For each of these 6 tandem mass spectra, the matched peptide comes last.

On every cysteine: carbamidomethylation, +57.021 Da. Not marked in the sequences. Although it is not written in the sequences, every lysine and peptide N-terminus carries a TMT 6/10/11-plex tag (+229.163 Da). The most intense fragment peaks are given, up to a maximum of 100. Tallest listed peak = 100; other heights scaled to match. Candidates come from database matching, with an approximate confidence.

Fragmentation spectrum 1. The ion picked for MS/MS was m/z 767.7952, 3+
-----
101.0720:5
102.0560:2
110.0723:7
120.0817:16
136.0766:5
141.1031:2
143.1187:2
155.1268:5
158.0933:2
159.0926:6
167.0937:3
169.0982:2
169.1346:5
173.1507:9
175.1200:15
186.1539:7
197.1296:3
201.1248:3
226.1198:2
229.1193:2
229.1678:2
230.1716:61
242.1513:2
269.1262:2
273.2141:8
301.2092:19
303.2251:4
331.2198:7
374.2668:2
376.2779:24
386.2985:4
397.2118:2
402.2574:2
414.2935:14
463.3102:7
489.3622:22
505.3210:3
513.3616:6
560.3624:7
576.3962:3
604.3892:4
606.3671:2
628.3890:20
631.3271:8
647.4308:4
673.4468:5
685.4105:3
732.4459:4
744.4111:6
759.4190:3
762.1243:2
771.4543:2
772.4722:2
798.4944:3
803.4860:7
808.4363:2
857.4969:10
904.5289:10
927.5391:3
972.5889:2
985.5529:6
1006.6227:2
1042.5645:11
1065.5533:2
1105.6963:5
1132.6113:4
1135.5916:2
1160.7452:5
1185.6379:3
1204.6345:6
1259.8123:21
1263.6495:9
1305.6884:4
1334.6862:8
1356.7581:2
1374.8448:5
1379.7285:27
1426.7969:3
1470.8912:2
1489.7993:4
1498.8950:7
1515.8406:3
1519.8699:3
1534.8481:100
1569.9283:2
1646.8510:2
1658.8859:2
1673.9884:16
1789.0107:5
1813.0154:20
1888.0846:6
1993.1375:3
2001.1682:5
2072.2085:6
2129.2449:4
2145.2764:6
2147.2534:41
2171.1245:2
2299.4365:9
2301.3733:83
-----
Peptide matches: {"AIVDGLEDVKAQDIK": 0.99}
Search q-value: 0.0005
Neutral mass: 2300.364 Da
Marked peaks:
* 101.0720 = immonium Q
* 102.0560 = immonium E
* 230.1716 = tag ion
* 273.2141 = a1
* 301.2092 = b1
* 376.2779 = y1
* 386.2985 = a2
* 414.2935 = b2
* 489.3622 = y2
* 513.3616 = b3
* 604.3892 = y3
* 628.3890 = b4
* 685.4105 = b5
* 732.4459 = y4
* 762.1243 = prec-NH3³⁺
* 798.4944 = b6
* 803.4860 = y5
* 927.5391 = b7
* 1042.5645 = b8
* 1160.7452 = y6
* 1259.8123 = y7
* 1374.8448 = y8
* 1470.8912 = a10
* 1498.8950 = b10
* 1569.9283 = b11
* 1673.9884 = y11
* 1789.0107 = y12
* 1813.0154 = b13
* 1888.0846 = y13
* 2001.1682 = y14
* 2301.3733 = prec

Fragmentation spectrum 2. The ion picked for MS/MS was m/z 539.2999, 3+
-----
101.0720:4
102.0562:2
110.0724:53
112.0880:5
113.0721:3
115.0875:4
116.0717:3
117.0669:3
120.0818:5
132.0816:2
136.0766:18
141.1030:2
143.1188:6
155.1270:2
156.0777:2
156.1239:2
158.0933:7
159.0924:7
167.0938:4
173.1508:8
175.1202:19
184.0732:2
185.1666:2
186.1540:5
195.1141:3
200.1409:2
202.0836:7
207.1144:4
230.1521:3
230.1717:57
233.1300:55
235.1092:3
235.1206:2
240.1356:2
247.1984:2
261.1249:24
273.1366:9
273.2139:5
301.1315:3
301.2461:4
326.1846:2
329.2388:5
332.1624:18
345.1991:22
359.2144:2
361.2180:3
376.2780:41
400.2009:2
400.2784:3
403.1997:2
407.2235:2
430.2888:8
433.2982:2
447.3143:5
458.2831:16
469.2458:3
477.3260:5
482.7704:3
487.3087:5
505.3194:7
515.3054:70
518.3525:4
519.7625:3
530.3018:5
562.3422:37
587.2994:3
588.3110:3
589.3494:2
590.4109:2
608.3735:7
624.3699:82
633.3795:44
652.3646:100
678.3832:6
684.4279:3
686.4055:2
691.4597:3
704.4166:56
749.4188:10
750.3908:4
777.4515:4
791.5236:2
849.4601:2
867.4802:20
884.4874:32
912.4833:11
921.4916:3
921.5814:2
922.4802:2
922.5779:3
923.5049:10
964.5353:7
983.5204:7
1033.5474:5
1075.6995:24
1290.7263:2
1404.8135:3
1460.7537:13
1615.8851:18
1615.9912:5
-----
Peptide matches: {"DLGHPYAAGEK": 0.99}
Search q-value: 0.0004
Neutral mass: 1614.878 Da
Marked peaks:
* 102.0562 = immonium E
* 110.0724 = immonium H
* 136.0766 = immonium Y
* 207.1144 = internal YA-CO
* 230.1717 = tag ion
* 233.1300 = internal PY-CO
* 235.1092 = internal YA
* 235.1206 = internal HP
* 261.1249 = internal PY
* 332.1624 = internal PYA
* 345.1991 = b1
* 376.2780 = y1
* 403.1997 = internal PYAA
* 430.2888 = a2
* 458.2831 = b2
* 482.7704 = y7²⁺
* 487.3087 = a3
* 505.3194 = y2
* 515.3054 = b3
* 562.3422 = y3
* 624.3699 = a4
* 633.3795 = y4
* 652.3646 = b4
* 686.4055 = y5-H2O
* 704.4166 = y5
* 749.4188 = b5
* 867.4802 = y6
* 884.4874 = a6
* 912.4833 = b6
* 964.5353 = y7
* 983.5204 = b7
* 1615.8851 = prec

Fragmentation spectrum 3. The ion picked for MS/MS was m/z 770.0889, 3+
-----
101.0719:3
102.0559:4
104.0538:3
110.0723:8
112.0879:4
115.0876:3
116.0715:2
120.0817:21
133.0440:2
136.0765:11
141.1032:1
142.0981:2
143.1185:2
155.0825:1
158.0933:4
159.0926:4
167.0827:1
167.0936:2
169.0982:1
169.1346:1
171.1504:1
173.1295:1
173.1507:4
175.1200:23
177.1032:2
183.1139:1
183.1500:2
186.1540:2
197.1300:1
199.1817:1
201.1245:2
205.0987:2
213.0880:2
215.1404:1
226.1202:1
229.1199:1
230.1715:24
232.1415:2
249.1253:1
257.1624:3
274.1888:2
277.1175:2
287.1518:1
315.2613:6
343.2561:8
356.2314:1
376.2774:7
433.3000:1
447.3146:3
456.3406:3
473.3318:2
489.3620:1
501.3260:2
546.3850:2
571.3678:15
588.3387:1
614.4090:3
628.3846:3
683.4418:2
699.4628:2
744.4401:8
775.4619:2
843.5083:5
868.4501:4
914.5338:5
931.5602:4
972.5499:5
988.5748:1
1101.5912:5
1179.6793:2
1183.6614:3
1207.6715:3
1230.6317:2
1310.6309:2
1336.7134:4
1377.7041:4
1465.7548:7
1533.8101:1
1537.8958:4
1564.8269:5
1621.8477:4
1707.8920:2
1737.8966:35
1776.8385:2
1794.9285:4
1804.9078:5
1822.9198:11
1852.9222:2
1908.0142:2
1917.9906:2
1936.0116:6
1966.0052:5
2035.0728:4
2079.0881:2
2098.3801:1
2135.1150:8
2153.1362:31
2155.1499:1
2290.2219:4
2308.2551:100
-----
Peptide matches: {"LLDGFRFEEEVGNSLVVR": 0.99}
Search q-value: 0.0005
Neutral mass: 2307.245 Da
Marked peaks:
* 102.0559 = immonium E
* 112.0879 = immonium R-NH3
* 120.0817 = immonium F
* 158.0933 = y1-NH3
* 173.1295 = internal SL-CO
* 175.1200 = y1
* 177.1032 = internal GF-CO
* 183.1139 = internal SL-H2O
* 201.1245 = internal SL
* 205.0987 = internal GF
* 229.1199 = internal LD
* 230.1715 = tag ion
* 249.1253 = internal FE-CO
* 257.1624 = y2-NH3
* 274.1888 = y2
* 277.1175 = internal FE
* 315.2613 = a1
* 343.2561 = b1
* 356.2314 = y3-NH3
* 456.3406 = b2
* 571.3678 = b3
* 628.3846 = b4
* 744.4401 = y7
* 775.4619 = b5
* 843.5083 = y8
* 868.4501 = b13²⁺
* 914.5338 = b6-NH3
* 931.5602 = b6
* 972.5499 = y9
* 1101.5912 = y10
* 1179.6793 = a8
* 1207.6715 = b8
* 1230.6317 = y11
* 1336.7134 = b9
* 1377.7041 = y12
* 1465.7548 = b10
* 1533.8101 = y13
* 1564.8269 = b11
* 1621.8477 = b12
* 1737.8966 = y15
* 1794.9285 = a14
* 1804.9078 = b14-H2O
* 1822.9198 = b14
* 1852.9222 = y16
* 1908.0142 = a15
* 1917.9906 = b15-H2O
* 1936.0116 = b15
* 1966.0052 = y17
* 2035.0728 = b16
* 2308.2551 = prec

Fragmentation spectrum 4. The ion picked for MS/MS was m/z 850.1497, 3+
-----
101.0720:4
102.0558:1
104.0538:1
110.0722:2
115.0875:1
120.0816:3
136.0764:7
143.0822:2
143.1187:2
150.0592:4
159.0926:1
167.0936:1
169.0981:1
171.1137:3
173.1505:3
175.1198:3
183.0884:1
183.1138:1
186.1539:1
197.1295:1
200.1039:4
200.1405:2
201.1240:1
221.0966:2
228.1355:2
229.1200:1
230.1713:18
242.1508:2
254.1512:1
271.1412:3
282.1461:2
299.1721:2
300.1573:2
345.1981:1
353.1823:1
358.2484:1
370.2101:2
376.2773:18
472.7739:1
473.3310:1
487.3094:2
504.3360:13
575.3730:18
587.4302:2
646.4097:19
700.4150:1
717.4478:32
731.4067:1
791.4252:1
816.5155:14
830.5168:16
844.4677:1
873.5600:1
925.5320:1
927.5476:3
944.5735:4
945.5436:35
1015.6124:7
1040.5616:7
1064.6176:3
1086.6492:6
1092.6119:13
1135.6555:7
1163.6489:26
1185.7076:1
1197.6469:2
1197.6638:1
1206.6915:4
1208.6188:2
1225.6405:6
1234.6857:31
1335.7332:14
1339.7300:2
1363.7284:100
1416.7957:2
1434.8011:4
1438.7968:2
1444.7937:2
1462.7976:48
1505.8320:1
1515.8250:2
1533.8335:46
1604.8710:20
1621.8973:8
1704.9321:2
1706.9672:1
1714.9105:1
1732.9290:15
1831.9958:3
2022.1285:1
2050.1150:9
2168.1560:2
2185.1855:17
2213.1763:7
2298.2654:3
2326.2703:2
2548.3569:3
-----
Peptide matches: {"KQDDFAAEVAAQVAAAQK": 0.99}
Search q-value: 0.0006
Neutral mass: 2547.427 Da
Marked peaks:
* 101.0720 = immonium Q
* 102.0558 = immonium E
* 115.0875 = internal AA-CO
* 120.0816 = immonium F
* 143.0822 = internal AA
* 143.1187 = internal VA-CO
* 171.1137 = internal VA
* 200.1039 = internal AQ
* 200.1405 = internal QV-CO
* 201.1240 = internal EV-CO
* 228.1355 = internal QV
* 229.1200 = internal EV
* 230.1713 = tag ion
* 242.1508 = internal VAA
* 271.1412 = internal AAQ
* 282.1461 = internal AEV-H2O
* 299.1721 = internal AQV
* 300.1573 = internal AEV
* 358.2484 = b2²⁺
* 370.2101 = internal VAAQ
* 376.2773 = y1
* 487.3094 = y2-NH3
* 504.3360 = y2
* 575.3730 = y3
* 587.4302 = b1
* 646.4097 = y4
* 700.4150 = y5-NH3
* 717.4478 = y5
* 816.5155 = y6
* 830.5168 = b3
* 844.4677 = prec-NH3³⁺
* 944.5735 = y7
* 945.5436 = b4
* 1015.6124 = y8
* 1064.6176 = a5
* 1086.6492 = y9
* 1092.6119 = b5
* 1135.6555 = a6
* 1163.6489 = b6
* 1185.7076 = y10
* 1206.6915 = a7
* 1234.6857 = b7
* 1335.7332 = a8
* 1363.7284 = b8
* 1434.8011 = a9
* 1444.7937 = b9-H2O
* 1462.7976 = b9
* 1505.8320 = a10
* 1515.8250 = b10-H2O
* 1533.8335 = b10
* 1604.8710 = b11
* 1704.9321 = a12
* 1714.9105 = b12-H2O
* 1732.9290 = b12
* 1831.9958 = b13

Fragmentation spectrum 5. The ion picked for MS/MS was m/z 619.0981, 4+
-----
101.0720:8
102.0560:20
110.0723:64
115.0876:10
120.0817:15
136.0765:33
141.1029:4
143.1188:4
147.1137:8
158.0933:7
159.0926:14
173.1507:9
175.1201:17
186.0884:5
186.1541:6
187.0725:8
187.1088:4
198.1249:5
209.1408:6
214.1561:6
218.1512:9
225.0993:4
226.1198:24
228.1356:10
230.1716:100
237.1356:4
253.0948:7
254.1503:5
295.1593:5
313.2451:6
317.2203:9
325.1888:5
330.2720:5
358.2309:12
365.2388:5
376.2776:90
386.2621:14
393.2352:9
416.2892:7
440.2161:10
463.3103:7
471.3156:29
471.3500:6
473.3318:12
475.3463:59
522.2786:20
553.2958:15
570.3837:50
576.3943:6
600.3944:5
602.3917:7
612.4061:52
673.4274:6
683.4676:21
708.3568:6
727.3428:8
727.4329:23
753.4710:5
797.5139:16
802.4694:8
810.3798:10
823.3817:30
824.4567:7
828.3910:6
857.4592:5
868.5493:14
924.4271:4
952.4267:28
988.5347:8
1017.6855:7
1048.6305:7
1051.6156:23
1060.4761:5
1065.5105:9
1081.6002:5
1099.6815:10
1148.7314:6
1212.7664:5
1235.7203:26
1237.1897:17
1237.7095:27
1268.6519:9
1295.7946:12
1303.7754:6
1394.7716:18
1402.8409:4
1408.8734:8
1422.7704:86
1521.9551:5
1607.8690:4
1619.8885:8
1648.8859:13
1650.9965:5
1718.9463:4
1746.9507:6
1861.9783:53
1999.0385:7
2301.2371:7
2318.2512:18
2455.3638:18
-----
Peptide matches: {"YEWDEIKPQVDHVK": 0.99}
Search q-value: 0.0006
Neutral mass: 2472.363 Da
Marked peaks:
* 101.0720 = immonium Q
* 102.0560 = immonium E
* 110.0723 = immonium H
* 136.0765 = immonium Y
* 159.0926 = immonium W
* 198.1249 = internal PQ-CO
* 209.1408 = internal HV-CO
* 225.0993 = internal DH-CO
* 226.1198 = internal PQ
* 228.1356 = internal QV
* 230.1716 = tag ion
* 237.1356 = internal HV
* 253.0948 = internal DH
* 325.1888 = internal PQV
* 365.2388 = a1
* 376.2776 = y1
* 393.2352 = b1
* 440.2161 = internal PQVD
* 471.3500 = internal IK
* 475.3463 = y2
* 522.2786 = b2
* 600.3944 = internal EIK
* 612.4061 = y3
* 708.3568 = b3
* 727.4329 = y4
* 823.3817 = b4
* 924.4271 = a5
* 952.4267 = b5
* 1051.6156 = y7
* 1065.5105 = b6
* 1237.1897 = prec²⁺
* 1394.7716 = a7
* 1408.8734 = y8
* 1422.7704 = b7
* 1521.9551 = y9
* 1650.9965 = y10
* 1718.9463 = a10
* 1746.9507 = b10
* 1861.9783 = b11
* 1999.0385 = b12

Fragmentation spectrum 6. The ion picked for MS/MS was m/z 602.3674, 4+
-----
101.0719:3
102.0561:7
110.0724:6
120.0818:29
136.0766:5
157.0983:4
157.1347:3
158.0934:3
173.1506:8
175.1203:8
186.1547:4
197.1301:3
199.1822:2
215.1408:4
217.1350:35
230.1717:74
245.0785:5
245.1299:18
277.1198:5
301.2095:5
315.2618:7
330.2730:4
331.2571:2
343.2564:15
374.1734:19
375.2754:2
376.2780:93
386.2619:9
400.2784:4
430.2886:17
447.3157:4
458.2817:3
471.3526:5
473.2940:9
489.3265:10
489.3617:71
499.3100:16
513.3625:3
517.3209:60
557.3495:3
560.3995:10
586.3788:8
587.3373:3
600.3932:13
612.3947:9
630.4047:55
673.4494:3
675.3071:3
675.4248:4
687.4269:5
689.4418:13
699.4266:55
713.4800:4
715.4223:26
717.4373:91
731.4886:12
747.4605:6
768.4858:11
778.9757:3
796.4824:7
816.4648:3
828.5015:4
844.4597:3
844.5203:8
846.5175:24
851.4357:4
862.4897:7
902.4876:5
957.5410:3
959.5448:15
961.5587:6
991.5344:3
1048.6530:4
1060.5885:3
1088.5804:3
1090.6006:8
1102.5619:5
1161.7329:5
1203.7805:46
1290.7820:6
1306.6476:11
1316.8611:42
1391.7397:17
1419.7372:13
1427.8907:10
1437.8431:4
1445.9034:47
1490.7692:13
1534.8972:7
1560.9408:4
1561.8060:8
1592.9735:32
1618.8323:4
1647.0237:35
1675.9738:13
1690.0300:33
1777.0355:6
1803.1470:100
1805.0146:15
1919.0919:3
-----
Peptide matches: {"LSSLSPFELKDELIK": 0.99}
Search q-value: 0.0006
Neutral mass: 2405.440 Da
Marked peaks:
* 102.0561 = immonium E
* 120.0818 = immonium F
* 217.1350 = internal PF-CO
* 230.1717 = tag ion
* 245.0785 = internal DE
* 245.1299 = internal PF
* 277.1198 = internal FE
* 315.2618 = a1
* 343.2564 = b1
* 374.1734 = internal PFE
* 376.2780 = y1
* 430.2886 = b2
* 471.3526 = y2-H2O
* 473.2940 = y12⁴⁺
* 489.3265 = a3
* 489.3617 = y2
* 499.3100 = b3-H2O
* 517.3209 = b3
* 586.3788 = internal LKD
* 600.3932 = internal ELK
* 612.3947 = b4-H2O
* 630.4047 = b4
* 689.4418 = a5
* 699.4266 = b5-H2O
* 713.4800 = y4-H2O
* 715.4223 = internal ELKD
* 717.4373 = b5
* 731.4886 = y4
* 747.4605 = internal FELK
* 796.4824 = b6-H2O
* 828.5015 = y5-H2O
* 844.5203 = internal PFELK
* 846.5175 = y5
* 959.5448 = internal PFELKD
* 961.5587 = b7
* 1090.6006 = b8
* 1203.7805 = y6
* 1316.8611 = y7
* 1427.8907 = y8-H2O
* 1445.9034 = y8
* 1560.9408 = b10
* 1592.9735 = y9
* 1675.9738 = b11
* 1690.0300 = y10
* 1805.0146 = b12

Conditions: Species of origin: Cupriavidus necator H16. The digesting enzyme was trypsin. Acquisition was done on Q Exactive. Note that fragments of known charge are reported as if singly charged.